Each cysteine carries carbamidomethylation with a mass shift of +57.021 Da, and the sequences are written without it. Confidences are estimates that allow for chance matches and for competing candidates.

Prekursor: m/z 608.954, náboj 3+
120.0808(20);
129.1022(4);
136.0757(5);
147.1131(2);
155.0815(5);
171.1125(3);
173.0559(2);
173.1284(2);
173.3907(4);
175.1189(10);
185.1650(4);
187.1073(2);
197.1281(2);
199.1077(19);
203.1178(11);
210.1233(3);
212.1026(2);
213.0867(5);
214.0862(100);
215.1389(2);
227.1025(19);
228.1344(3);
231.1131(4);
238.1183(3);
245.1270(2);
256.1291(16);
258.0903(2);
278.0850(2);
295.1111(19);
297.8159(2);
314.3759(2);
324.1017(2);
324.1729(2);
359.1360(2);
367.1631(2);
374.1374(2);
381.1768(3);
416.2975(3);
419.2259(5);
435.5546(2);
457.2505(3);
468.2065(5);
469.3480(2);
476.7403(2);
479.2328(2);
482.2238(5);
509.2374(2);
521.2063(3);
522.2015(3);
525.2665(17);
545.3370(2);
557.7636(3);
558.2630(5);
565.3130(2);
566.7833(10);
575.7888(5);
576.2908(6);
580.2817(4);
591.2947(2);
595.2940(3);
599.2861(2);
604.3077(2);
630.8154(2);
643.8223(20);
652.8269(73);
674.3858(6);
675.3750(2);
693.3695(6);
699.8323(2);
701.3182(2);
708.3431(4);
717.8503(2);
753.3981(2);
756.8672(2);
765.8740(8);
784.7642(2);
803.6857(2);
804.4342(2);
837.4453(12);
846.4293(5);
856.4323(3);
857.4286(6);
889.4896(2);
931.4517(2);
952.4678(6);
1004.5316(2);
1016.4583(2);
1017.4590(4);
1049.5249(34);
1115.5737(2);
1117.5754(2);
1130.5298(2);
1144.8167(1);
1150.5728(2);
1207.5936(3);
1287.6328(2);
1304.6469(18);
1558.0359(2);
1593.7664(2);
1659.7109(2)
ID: FM(ox)PEPGTPDYEELKR - very strong
Molecular formula: C81H121N19O27S | Cleavages seen: 11 of 14 | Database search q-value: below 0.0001 | Precursor neutral mass: 1823.840 Da | Stretches of unproven order: F1-M2, P3-E4, L13-K14
Ion assignments: 120.0808: immonium F, 136.0757: immonium Y, 155.0815: internal-PG, 171.1125: internal-TP-CO, 175.1189: y1, 199.1077: internal-TP, 213.0867: internal-PD, 227.1025: internal-PE, 231.1131: b2-CH4SO, 238.1183: internal-PGT-H2O, 256.1291: internal-PGT, 295.1111: b2, 374.1374: internal-M(ox)PE, 381.1768: internal-PEPG, 416.2975: y3, 419.2259: y6^2, 468.2065: internal-PGTPD, 476.7403: y7^2, 482.2238: internal-PEPGT, 521.2063: b4, 525.2665: y8^2, 545.3370: y4, 566.7833: y9-H2O^2, 575.7888: y9^2, 576.2908: y9^2 iso1, 595.2940: y10-H2O^2, 643.8223: y11-H2O^2, 652.8269: y11^2, 674.3858: y5, 708.3431: y12-H2O^2, 756.8672: y13-H2O^2, 765.8740: y13^2, 837.4453: y6, 952.4678: y7, 1049.5249: y8, 1150.5728: y9, 1207.5936: y10, 1304.6469: y11

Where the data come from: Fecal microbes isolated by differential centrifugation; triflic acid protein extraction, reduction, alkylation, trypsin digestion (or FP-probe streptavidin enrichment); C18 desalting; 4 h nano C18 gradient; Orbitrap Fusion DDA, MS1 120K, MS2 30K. The sample: organism: human gut microbiota; material: fecal microbes (stool). Digestion of the proteins employed trypsin. Instrument: Orbitrap Fusion (fragmentation by HCD).